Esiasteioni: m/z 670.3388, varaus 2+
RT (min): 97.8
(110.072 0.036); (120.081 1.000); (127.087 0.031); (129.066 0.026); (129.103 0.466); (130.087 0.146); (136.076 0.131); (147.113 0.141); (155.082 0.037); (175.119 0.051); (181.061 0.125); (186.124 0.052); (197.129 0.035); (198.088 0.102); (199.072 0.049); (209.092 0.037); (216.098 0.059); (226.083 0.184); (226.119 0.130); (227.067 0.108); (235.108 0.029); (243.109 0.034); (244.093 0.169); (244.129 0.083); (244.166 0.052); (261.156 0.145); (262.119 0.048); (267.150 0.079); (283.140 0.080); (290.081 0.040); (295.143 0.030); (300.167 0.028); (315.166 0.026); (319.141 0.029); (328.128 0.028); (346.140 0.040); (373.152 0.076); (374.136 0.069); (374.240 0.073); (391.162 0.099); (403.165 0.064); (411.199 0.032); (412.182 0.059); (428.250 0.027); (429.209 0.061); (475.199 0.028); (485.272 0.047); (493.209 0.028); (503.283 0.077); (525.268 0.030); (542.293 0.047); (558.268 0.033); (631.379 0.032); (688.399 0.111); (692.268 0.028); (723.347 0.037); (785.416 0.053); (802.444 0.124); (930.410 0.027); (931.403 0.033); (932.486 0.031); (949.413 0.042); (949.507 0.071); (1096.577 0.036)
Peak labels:
147.113 → y(1)
261.156 → y(2)
374.240 → y(3)
503.283 → y(4)
631.379 → y(5)
688.399 → y(6)
802.444 → y(7)
949.507 → y(8)
1096.577 → y(9)
244.093 → b(2)
391.162 → b(3)
129.103 → y(1)-H2O
130.087 → y(1)-NH3
244.129 → y(2)-NH3
485.272 → y(4)-H2O
785.416 → y(7)-NH3
932.486 → y(8)-NH3
226.083 → b(2)-H2O
227.067 → b(2)-NH3
373.152 → b(3)-H2O
374.136 → b(3)-NH3
692.268 → b(6)-NH3
949.413 → b(8)-NH3
216.098 → a(2)
186.124 → internal GK
262.119 → internal FN
267.150 → internal FF-CO
295.143 → internal FF
300.167 → internal NGK
315.166 → internal GKE
319.141 → internal FNG
428.250 → internal GKEL
429.209 → internal NGKE
120.081 → F immonium
Peptide call: QDFFNGKELNK 0.99
Calculated mass: 1338.6568 Da
Error: +4.6 ppm
Cleavages seen: 9 of 10
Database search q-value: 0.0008
Observed mass: 1338.663 Da
Order not shown by the fragments: Q1-D2

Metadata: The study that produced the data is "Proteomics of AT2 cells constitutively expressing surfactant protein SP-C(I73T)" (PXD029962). The sample was obtained from Mus musculus. The peptides come from proteins digested with trypsin. Fragmentation was carried out by HCD, with Q Exactive HF as the instrument.